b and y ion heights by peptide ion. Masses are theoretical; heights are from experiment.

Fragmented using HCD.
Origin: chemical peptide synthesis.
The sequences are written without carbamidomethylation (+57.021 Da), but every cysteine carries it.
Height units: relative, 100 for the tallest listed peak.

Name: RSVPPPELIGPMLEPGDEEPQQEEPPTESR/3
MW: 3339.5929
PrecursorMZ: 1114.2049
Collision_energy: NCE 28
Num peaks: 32
175.119 3 y(1)+
244.140 5 b(2)+
262.151 13 y(2)+
343.209 33 b(3)+
343.677 2 y(6)++
382.208 2 b(7)++
391.194 3 y(3)+
438.751 3 b(8)++
440.262 4 b(4)+
523.803 8 b(10)++
572.330 8 b(11)++
589.294 8 y(5)+
637.850 3 b(12)++
649.305 12 y(11)++
686.347 100 y(6)+
694.392 3 b(13)++
758.913 2 b(14)++
763.410 11 b(7)+
815.389 10 y(7)+
876.494 12 b(8)+
912.898 18 y(16)++
944.432 9 y(8)+
989.578 26 b(9)+
1046.599 21 b(10)+
1072.491 8 y(9)+
1274.693 5 b(12)+
1297.602 26 y(11)+
1387.777 4 b(13)+
1426.645 4 y(12)+
1516.819 24 b(14)+
1555.687 3 y(13)+
1824.788 13 y(16)+

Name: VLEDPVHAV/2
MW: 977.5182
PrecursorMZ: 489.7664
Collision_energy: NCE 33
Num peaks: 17
118.086 2 y(1)+
189.123 4 y(2)+
213.160 51 b(2)+
261.655 6 y(5)++
326.182 100 y(3)+
342.202 2 b(3)+
395.708 1 b(7)++
425.251 6 y(4)+
440.232 1 y(8)++
457.229 2 b(4)+
522.303 69 y(5)+
554.282 2 b(5)+
637.330 30 y(6)+
653.350 1 b(6)+
766.373 54 y(7)+
861.446 1 b(8)+
879.457 26 y(8)+

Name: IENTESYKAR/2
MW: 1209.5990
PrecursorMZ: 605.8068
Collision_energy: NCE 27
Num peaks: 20
175.119 11 y(1)+
243.134 57 b(2)+
246.156 11 y(2)+
357.177 13 b(3)+
374.251 7 y(3)+
377.198 2 y(6)++
427.722 4 y(7)++
458.225 8 b(4)+
484.743 100 y(8)++
537.314 10 y(4)+
549.265 70 y(9)++
587.267 6 b(5)+
624.346 39 y(5)+
674.299 3 b(6)+
753.389 33 y(6)+
854.437 35 y(7)+
965.457 2 b(8)+
968.480 89 y(8)+
1036.495 3 b(9)+
1097.522 16 y(9)+

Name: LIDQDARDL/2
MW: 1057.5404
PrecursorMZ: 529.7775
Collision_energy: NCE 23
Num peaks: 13
132.102 4 y(1)+
227.175 25 b(2)+
247.129 2 y(2)+
342.202 7 b(3)+
359.180 2 y(6)++
416.693 3 y(7)++
473.235 5 y(8)++
474.267 7 y(4)+
585.288 2 b(5)+
589.294 13 y(5)+
717.353 11 y(6)+
832.380 100 y(7)+
945.464 7 y(8)+

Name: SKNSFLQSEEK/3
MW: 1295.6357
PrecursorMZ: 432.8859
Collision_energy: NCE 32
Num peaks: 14
147.113 39 y(1)+
216.134 14 b(2)+
276.155 45 y(2)+
282.642 4 b(5)++
310.648 1 y(5)++
330.177 10 b(3)+
367.190 2 y(6)++
405.198 11 y(3)+
417.209 21 b(4)+
492.230 100 y(4)+
564.278 59 b(5)+
620.289 61 y(5)+
733.373 26 y(6)+
880.441 1 y(7)+